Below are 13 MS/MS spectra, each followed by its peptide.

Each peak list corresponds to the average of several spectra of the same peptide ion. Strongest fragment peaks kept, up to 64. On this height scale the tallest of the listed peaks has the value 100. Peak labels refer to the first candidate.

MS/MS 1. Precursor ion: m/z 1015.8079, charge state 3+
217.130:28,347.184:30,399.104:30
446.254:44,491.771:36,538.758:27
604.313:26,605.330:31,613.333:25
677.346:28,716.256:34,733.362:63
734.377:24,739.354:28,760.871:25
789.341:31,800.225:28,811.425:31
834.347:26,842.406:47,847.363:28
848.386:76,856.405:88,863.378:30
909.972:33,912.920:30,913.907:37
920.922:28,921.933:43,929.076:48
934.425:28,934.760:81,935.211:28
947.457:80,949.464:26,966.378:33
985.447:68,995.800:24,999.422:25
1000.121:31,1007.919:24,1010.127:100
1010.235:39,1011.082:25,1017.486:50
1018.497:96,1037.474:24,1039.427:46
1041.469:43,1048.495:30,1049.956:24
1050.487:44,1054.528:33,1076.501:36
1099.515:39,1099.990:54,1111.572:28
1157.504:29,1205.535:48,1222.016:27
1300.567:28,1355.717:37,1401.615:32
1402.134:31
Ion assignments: 347.184 = y3, 446.254 = y4, 604.313 = y6, 733.362 = y7, 848.386 = y8, 947.457 = y9, 1076.501 = y10, 538.758 = y10^2, 1205.535 = y11, 789.341 = y14^2, 934.425 = y26^3, 1054.528 = b10, 1111.572 = b11, 677.346 = b13^2, 856.405 = b16^2, 920.922 = b17^2, 985.447 = b18^2, 1049.956 = b19^2, 1099.515 = b20^2, 1300.567 = b24^2, 1041.469 = b19-NH3^2, 217.130 = a2, 1010.127 = precursor-NH3^3, 734.377 = y7 M+1, 934.760 = y26^3 M+1
Call: MIPKPETSGLGLEDNEEEEVDETGVEAK (prob. 90%)
PTMs: none
Share of listed intensity explained: 46%

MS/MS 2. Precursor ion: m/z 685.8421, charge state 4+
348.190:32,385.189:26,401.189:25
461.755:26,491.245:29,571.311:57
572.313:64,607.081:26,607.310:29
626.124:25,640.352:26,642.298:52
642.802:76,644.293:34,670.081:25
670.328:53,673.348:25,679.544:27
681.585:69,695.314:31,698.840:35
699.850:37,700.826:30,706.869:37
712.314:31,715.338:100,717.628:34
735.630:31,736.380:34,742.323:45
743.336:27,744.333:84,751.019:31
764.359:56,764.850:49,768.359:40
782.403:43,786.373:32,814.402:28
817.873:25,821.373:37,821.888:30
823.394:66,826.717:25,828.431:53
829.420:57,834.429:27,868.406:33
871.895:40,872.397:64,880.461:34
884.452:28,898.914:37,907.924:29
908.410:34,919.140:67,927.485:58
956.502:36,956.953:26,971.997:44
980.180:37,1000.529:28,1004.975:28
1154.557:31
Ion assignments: 571.311 = y5, 823.394 = y7, 1154.557 = y10, 642.298 = y11^2, 698.840 = y12^2, 764.359 = y13^2, 821.373 = y14^2, 871.895 = y15^2, 956.953 = y17^2, 715.338 = b6, 828.431 = b7, 927.485 = b8, 607.310 = b11^2, 898.914 = y16-NH3^2, 1004.975 = y18-NH3^2, 491.245 = b9-NH3^2, 681.585 = precursor-NH3^4, 642.802 = y11^2 M+1, 764.850 = y13^2 M+1, 821.888 = y14^2 M+1, 872.397 = y15^2 M+1
Call: NM[Oxidation]EKPVIVATNMLESMIDHPTPTR (prob. 90%)
PTMs: oxidation on M2
Share of listed intensity explained: 40%

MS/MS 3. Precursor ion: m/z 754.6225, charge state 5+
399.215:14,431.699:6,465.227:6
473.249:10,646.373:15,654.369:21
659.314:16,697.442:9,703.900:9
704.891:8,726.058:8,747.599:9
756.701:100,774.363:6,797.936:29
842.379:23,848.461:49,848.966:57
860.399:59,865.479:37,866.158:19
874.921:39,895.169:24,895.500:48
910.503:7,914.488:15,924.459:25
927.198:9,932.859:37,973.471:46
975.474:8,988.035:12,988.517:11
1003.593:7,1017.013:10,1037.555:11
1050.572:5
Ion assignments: 865.479 = y7, 654.369 = y11^2, 703.900 = y12^2, 797.936 = y14^2, 848.461 = y15^2, 1050.572 = y19^2, 866.158 = y24^3, 895.169 = y25^3, 932.859 = y26^3, 659.314 = b6, 860.399 = b8, 973.471 = b9, 914.488 = b18^2, 988.035 = b19^2, 1037.555 = b20^2, 842.379 = b8-H2O, 848.966 = y15^2 M+1, 895.500 = y25^3 M+1
Call: MSNRVANSILSGVLKVTGFVTSTVLNSKPAQKFFK (prob. 90%)
PTMs: none
Share of listed intensity explained: 63%

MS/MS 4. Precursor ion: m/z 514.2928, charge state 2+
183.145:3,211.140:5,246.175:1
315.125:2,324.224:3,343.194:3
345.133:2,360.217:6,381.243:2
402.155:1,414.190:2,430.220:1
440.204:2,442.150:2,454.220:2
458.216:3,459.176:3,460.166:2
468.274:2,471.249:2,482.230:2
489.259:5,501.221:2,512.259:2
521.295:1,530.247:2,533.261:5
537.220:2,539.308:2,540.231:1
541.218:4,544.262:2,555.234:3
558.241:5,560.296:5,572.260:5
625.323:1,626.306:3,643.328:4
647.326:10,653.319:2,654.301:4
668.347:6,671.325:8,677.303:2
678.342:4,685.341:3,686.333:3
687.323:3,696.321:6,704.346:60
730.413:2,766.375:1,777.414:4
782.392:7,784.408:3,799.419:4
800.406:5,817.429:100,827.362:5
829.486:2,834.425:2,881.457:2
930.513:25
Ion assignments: 246.175 = y2, 360.217 = y3, 489.259 = y4, 560.296 = y5, 647.326 = y6, 704.346 = y7, 817.429 = y8, 930.513 = y9, 211.140 = b2, 324.224 = b3, 381.243 = b4, 468.274 = b5, 539.308 = b6, 668.347 = b7, 782.392 = b8, 881.457 = b9, 343.194 = y3-NH3, 471.249 = y4-H2O, 686.333 = y7-H2O, 687.323 = y7-NH3, 799.419 = y8-H2O, 800.406 = y8-NH3, 521.295 = b6-H2O, 183.145 = a2, 315.125 = int. AEN, 345.133 = int. GSAE, 402.155 = int. SAEN, 414.190 = int. AENV
Call: PILGSAENVK (prob. 99%)
PTMs: none
Share of listed intensity explained: 72%

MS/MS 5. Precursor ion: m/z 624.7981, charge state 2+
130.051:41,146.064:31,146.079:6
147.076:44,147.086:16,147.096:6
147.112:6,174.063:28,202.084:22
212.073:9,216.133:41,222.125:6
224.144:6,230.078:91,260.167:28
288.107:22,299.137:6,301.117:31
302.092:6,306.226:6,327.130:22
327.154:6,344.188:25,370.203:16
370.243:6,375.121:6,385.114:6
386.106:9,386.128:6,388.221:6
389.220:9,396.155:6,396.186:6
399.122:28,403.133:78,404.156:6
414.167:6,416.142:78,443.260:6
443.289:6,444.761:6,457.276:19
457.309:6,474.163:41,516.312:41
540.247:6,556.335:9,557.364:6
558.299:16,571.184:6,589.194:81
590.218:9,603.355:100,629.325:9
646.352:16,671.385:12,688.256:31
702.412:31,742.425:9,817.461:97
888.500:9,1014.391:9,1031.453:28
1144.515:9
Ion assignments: 147.076 = y1, 260.167 = y2, 388.221 = y3, 516.312 = y4, 603.355 = y5, 702.412 = y6, 817.461 = y7, 888.500 = y8, 444.761 = y8^2, 130.051 = y1-NH3, 301.117 = int. NDA, 370.243 = int. KQI, 416.142 = int. NDAD, 443.260 = int. VSKQ, 457.276 = int. SKQI
Call: MNDADVSKQIQ (prob. 99%)
PTMs: none
Share of listed intensity explained: 39%

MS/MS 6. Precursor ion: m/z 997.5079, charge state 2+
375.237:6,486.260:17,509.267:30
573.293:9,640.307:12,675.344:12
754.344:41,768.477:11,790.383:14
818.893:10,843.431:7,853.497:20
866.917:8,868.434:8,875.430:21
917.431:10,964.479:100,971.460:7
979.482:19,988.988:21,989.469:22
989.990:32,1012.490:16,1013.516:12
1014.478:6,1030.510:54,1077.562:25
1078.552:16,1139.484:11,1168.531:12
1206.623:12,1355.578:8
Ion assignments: 509.267 = y5, 640.307 = y6, 754.344 = y7, 964.479 = y9, 1077.562 = y10, 818.893 = y15^2, 875.430 = y16^2, 486.260 = b4, 573.293 = b5, 917.431 = b8, 1030.510 = b9, 866.917 = y16-NH3^2, 1012.490 = b9-H2O, 988.988 = precursor-NH3^2, 1078.552 = y10 M+1
Call: LMLQSTDQLPINMGFTGK (prob. 99%)
PTMs: none
Share of listed intensity explained: 64%

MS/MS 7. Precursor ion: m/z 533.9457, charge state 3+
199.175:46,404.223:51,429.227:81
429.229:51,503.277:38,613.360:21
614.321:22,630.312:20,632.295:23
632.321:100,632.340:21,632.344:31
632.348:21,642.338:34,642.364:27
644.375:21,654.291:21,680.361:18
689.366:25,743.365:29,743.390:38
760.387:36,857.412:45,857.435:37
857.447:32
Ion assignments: 404.223 = y4, 503.277 = y5, 632.321 = y6, 760.387 = y7, 857.435 = y8, 429.227 = y8^2, 642.338 = b6, 743.390 = b7, 614.321 = y6-H2O, 743.365 = y7-NH3, 199.175 = a2
Call: LLVNSDTPQEVEAGK (prob. 90%)
PTMs: none
Share of listed intensity explained: 58%

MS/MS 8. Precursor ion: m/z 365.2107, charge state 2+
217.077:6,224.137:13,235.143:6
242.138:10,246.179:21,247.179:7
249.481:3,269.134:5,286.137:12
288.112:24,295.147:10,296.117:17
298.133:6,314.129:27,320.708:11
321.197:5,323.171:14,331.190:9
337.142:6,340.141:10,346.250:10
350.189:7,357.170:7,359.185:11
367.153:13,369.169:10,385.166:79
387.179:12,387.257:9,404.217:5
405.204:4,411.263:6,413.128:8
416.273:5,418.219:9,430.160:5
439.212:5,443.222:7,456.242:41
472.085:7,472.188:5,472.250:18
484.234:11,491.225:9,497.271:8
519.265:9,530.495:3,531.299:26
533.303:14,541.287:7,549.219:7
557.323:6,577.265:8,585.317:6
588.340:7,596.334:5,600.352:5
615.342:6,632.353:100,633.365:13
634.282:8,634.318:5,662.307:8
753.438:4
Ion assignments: 246.179 = y2, 416.273 = y4, 531.299 = y5, 632.353 = y6, 314.129 = b3, 385.166 = b4, 484.234 = b5, 296.117 = b3-H2O, 367.153 = b4-H2O, 286.137 = a3, 357.170 = a4, 456.242 = a5, 217.077 = int. TD, 288.112 = int. TDA, 387.179 = int. TDAV, 247.179 = y2 M+1, 633.365 = y6 M+1
Call: PTDAVVK (prob. 98%)
PTMs: none
Share of listed intensity explained: 54%
From protein: Sucrose-phosphatase 1 (SPP1, Q9FQ11)

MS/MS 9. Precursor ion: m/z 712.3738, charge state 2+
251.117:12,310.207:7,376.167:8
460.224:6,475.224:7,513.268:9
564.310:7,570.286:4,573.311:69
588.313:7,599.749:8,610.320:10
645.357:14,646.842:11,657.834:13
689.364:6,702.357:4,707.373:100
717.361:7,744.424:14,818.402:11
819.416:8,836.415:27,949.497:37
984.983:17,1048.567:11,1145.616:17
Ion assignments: 513.268 = y4, 610.320 = y5, 707.373 = y6, 836.415 = y7, 949.497 = y8, 1048.567 = y9, 1145.616 = y10, 573.311 = y10^2, 646.842 = y11^2, 376.167 = b3, 475.224 = b4, 588.313 = b5, 717.361 = b6, 689.364 = y6-H2O, 818.402 = y7-H2O, 564.310 = y10-H2O^2, 251.117 = a2, 310.207 = int. PVL, 460.224 = int. PPHQ, 819.416 = y7-H2O M+1
Call: MFPVLEPPHQTK (prob. 99%)
PTMs: none
Share of listed intensity explained: 84%

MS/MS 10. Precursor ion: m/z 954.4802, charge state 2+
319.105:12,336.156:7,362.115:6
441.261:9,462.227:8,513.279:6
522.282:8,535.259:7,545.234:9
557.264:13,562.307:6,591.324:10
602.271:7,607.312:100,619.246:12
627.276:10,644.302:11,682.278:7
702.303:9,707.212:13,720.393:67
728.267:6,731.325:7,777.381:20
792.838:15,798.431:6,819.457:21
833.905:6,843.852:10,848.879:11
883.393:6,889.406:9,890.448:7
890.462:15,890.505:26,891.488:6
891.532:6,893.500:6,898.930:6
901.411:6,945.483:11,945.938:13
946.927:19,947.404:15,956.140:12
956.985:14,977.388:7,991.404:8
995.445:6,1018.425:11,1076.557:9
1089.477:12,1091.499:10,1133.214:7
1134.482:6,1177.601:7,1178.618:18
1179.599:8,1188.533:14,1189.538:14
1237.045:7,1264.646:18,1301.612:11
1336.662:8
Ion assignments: 607.312 = y5, 720.393 = y6, 819.457 = y7, 890.505 = y8, 1076.557 = y10, 1177.601 = y11, 1264.646 = y12, 644.302 = b6, 731.325 = b7, 947.404 = b9, 1018.425 = b10, 1089.477 = b11, 1188.533 = b12, 1301.612 = b13, 889.406 = y17-NH3^2, 627.276 = b6-NH3, 945.483 = precursor-H2O^2, 945.938 = precursor-NH3^2, 336.156 = int. TAY, 1189.538 = b12 M+1
Call: LVMNDASTDAAVIPTAYR (prob. 90%)
PTMs: none
Share of listed intensity explained: 49%

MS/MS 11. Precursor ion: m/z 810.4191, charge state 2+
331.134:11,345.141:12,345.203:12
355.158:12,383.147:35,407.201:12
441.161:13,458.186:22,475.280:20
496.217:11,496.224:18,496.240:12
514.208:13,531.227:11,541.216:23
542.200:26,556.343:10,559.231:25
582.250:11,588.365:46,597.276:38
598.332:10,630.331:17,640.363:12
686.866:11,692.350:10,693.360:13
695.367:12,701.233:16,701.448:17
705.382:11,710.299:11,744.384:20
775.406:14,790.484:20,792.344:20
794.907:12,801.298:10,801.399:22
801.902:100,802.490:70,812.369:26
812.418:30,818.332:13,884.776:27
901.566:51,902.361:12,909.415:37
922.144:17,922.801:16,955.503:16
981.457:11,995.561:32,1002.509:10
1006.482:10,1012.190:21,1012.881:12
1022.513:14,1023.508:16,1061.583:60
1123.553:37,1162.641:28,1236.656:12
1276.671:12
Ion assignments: 475.280 = y4, 588.365 = y5, 701.448 = y6, 802.490 = y7, 901.566 = y8, 1061.583 = y9, 1162.641 = y10, 1276.671 = y11, 695.367 = y12^2, 458.186 = b4, 559.231 = b5, 818.332 = b7, 630.331 = y11-NH3^2, 686.866 = y12-NH3^2, 744.384 = y13-NH3^2, 441.161 = b4-NH3, 541.216 = b5-H2O, 542.200 = b5-NH3, 701.233 = b6-H2O, 801.298 = b7-NH3, 902.361 = b8-NH3, 531.227 = a5, 801.399 = precursor-H2O^2, 801.902 = precursor-NH3^2
Call: N[Deamidated]DLNTC[Carbamidomethyl]VTLLSQLK (prob. 95%)
PTMs: deamidation on N1 and carbamidomethylation on C6
Share of listed intensity explained: 49%

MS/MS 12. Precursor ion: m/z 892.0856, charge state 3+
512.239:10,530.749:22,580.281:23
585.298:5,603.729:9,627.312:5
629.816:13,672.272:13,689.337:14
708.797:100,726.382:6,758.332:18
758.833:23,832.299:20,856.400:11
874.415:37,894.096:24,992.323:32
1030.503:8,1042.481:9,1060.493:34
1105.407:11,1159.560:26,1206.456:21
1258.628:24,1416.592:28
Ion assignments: 512.239 = y4, 672.272 = y5, 832.299 = y6, 992.323 = y7, 1105.407 = y8, 1206.456 = y9, 603.729 = y9^2, 1416.592 = y11, 708.797 = y11^2, 758.332 = y12^2, 689.337 = b8, 874.415 = b10, 1060.493 = b11, 1159.560 = b12, 1258.628 = b13, 856.400 = b10-H2O, 1042.481 = b11-H2O, 585.298 = int. PITLC[Carbamidomethyl], 758.833 = y12^2 M+1
Call: LSSGSTGVGQWVVPITLC[Carbamidomethyl]C[Carbamidomethyl]C[Carbamidomethyl]SYSR (prob. 90%)
PTMs: carbamidomethylation on C18, carbamidomethylation on C19 and carbamidomethylation on C20
Share of listed intensity explained: 81%

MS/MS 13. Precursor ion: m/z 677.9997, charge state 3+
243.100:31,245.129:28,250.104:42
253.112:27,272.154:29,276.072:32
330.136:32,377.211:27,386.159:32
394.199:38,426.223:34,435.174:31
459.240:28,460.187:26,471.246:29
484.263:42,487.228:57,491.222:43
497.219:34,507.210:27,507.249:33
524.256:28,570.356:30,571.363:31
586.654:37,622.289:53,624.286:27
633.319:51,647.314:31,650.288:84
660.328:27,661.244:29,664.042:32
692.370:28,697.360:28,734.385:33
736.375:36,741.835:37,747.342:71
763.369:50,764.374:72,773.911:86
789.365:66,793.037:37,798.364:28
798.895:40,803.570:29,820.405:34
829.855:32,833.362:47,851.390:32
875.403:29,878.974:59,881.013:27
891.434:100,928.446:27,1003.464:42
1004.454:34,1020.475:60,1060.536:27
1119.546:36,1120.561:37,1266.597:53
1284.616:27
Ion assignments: 253.112 = y2, 524.256 = y5, 245.129 = b2, 487.228 = b4, 650.288 = b5, 763.369 = b6, 820.405 = b7, 891.434 = b8, 1020.475 = b9, 1119.546 = b10, 1266.597 = b11, 1003.464 = b9-NH3, 459.240 = a4, 622.289 = a5, 272.154 = int. SLA, 330.136 = int. QNS, 1004.454 = b9-NH3 M+1, 1120.561 = b10 M+1
Call: MLQNYLGAEVFQNSLAAY (prob. 99%)
PTMs: none
Share of listed intensity explained: 32%

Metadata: Sample source (organism): Zea mays. The fragments were produced by CID.